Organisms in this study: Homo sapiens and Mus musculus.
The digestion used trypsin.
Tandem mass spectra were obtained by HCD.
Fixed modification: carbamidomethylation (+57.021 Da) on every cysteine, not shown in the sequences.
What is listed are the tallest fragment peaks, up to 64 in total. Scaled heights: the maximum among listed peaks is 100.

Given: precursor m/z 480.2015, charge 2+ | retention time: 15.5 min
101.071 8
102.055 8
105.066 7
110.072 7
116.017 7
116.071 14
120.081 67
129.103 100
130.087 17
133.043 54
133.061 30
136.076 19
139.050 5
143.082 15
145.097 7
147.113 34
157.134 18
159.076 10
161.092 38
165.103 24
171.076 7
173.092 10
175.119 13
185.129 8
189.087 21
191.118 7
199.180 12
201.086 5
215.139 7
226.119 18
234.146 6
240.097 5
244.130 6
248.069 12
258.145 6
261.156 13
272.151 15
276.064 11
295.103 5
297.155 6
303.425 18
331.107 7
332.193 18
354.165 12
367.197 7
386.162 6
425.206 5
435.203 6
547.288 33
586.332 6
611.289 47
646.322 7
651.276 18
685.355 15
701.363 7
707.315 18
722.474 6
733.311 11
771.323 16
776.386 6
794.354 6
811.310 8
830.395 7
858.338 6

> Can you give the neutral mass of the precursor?
Subtract 1.00728 from the m/z and multiply the result by 2: 958.388 Da.

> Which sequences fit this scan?
TSCPM[Oxidation]GYK
Confidence in the match: 99%
Next best: nothing close

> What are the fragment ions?
147.113 → y_1+
367.197 → y_3+
611.289 → y_5+
771.323 → y_6+
386.162 → y_6++
858.338 → y_7+
189.087 → b_2+
129.103 → y_1-H2O+
130.087 → y_1-NH3+
547.288 → y_5-CH4SO+
707.315 → y_6-CH4SO+
354.165 → y_6-CH4SO++
794.354 → y_7-CH4SO+
171.076 → b_2-H2O+
331.107 → b_3-H2O+
161.092 → a_2+
133.043 → imm(C(cam))
136.076 → imm(Y)

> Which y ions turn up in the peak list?
y1, y3, y5, y6 and y7.

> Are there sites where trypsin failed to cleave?
No missed sites.